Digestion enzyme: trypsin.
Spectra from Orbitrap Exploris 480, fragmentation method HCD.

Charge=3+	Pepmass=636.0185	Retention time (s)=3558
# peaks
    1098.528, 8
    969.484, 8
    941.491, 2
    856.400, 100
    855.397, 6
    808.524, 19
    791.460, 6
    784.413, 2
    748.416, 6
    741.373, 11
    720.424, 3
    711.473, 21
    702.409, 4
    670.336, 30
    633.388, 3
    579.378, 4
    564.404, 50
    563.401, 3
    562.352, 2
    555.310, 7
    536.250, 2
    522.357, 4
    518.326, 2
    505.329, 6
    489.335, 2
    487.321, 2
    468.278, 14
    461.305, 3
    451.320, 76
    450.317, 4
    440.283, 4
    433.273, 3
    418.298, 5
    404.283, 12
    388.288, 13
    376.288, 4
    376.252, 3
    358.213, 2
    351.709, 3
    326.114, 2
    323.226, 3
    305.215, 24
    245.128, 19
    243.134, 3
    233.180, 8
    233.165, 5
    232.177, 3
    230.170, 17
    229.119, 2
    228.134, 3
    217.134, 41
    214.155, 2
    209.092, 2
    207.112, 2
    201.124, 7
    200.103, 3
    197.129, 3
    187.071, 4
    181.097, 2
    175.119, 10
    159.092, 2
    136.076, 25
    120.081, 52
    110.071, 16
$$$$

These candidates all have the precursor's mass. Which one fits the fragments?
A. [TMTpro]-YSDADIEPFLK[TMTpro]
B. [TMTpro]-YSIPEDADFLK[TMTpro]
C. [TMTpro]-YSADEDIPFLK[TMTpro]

A
The counts of b and y ions that match are 11 for A, 5 for B and 9 for C.

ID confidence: confident
Marked peaks: y_1 (451.320) | y_2 (564.404) | y_3 (711.473) | y_4 (808.524) | b_1 (468.278) | b_2 (555.310) | b_3 (670.336) | b_4 (741.373) | b_5 (856.400) | b_6 (969.484) | b_7 (1098.528) | a_1 (440.283) | a_6 (941.491) | DA internal (187.071) | DI-CO internal (201.124) | PF-CO internal (217.134) | DI internal (229.119) | IE internal (243.134) | PF internal (245.128) | PFL internal (358.213) | imm. F (120.081) | imm. Y (136.076) | intact tag (305.215)